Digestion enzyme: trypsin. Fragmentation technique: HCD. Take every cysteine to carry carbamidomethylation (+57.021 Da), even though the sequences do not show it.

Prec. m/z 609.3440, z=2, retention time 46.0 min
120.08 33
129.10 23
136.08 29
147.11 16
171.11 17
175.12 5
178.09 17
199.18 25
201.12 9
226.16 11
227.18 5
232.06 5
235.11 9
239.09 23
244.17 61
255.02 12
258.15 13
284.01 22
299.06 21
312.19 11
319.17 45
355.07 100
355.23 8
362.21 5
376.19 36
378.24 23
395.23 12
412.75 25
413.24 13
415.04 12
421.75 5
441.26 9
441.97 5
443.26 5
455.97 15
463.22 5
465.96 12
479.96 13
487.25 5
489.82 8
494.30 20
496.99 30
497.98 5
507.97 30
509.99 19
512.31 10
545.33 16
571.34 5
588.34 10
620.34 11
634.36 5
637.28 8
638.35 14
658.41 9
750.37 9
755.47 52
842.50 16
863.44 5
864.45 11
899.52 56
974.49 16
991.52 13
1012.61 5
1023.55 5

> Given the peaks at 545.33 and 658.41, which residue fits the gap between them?
The distance between the peaks is 113.08, which fits the residue mass of leucine or isoleucine (L/I), 113.08.

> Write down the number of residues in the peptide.
Its length is 11 residues.

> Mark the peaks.
147.11 (y1 +K) | 244.17 (y2 +P) | 545.33 (y5 +TTV) | 658.41 (y6 +I) | 755.47 (y7 +P) | 378.24 (y7(2+)) | 842.50 (y8 +S) | 421.75 (y8(2+)) | 899.52 (y9 +G) | 1012.61 (y10 +L) | 319.17 (b2 +(ac)-YL) | 376.19 (b3 +G) | 463.22 (b4 +S) | 129.10 (y1-H2O) | 226.16 (y2-H2O) | 412.75 (y8-H2O(2+)) | 413.24 (y8-NH3(2+)) | 441.26 (y9-H2O(2+)) | 178.09 (a1) | 258.15 (internal LGS) | 312.19 (internal PIT) | 512.31 (internal PITTV) | 136.08 (imm. Y)

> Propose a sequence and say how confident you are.
1) (ac)-YLGSPITTVPK: very strong

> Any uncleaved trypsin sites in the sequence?
No missed cleavages.

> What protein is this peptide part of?
M-phase inducer phosphatase 3 (CDC25C, P30307), residues 165 to 175.